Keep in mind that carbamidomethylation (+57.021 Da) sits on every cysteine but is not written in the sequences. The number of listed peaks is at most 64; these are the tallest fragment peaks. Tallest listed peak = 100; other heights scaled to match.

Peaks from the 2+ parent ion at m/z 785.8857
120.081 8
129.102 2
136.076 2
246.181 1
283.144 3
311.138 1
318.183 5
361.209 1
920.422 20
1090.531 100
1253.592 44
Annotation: y2 +KV = 246.18 | y3 +D = 361.21 | y8 = 920.42 | y10 +GL = 1090.53 | y11 +Y = 1253.59 | b3 +LGF = 318.18 | int. FY-CO = 283.14 | int. FY = 311.14 | imm(F) = 120.08 | imm(Y) = 136.08
Likeliest peptide: LGFYGLDESDLDKV [highly likely, 90%]
Formula: C71H107N15O25; Calculated monoisotopic mass: 1569.7563 Da; Explained intensity: 99%; Backbone bonds with an ion: 5 of 13; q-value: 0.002; Stretches of unproven order: L1-F3, G5-L6, D7-L11, K13-V14

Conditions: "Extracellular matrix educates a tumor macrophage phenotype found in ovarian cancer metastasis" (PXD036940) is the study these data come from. The sample comes from Homo sapiens. Sample conditions: clinical group: ovarian cancer metastasis; extract: ECM enrichment, urea solubilization, trypsin digest. Digestion of the proteins employed trypsin. Acquisition instrument: Q Exactive.